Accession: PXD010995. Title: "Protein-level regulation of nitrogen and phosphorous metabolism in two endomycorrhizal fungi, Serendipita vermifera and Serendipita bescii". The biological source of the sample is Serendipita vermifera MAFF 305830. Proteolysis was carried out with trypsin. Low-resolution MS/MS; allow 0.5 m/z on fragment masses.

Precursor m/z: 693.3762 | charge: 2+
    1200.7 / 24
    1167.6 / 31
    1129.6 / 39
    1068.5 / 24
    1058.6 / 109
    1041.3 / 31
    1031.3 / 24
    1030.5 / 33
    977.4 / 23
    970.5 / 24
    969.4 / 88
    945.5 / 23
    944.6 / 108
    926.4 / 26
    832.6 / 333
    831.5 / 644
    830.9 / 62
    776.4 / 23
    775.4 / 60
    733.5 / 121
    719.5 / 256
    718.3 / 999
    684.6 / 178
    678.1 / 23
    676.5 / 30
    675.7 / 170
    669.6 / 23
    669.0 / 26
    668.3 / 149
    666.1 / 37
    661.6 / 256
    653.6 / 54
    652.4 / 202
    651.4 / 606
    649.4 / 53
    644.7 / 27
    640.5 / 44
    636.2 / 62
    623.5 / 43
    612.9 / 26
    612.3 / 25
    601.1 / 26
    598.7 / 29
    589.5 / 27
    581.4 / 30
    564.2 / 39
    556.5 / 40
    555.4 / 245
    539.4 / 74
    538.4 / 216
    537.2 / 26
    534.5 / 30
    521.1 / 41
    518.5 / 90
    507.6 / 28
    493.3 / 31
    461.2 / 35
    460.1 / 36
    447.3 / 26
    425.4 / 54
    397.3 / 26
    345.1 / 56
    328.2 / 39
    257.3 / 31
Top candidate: [Carbamidomethyl]-GAAANIIPSSTGAAK (80%); alternatively other (20%)
Assigned peaks: y8 at 718.3, y9 at 831.5, b7-NH3 at 651.4, y9 M+1 at 832.6, y8 M+1 at 719.5, b6 at 555.4, b6-NH3 at 538.4, b7-NH3 M+1 at 652.4, precursor-H2O 2+ at 684.6, b7 at 668.3, y11 at 1058.6, y10 at 944.6, b6-NH3 M+1 at 539.4, b6 M+1 at 556.5, y12 at 1129.6, b3 at 257.3, y5 at 447.3, y13 at 1200.7, y10 M+1 at 945.5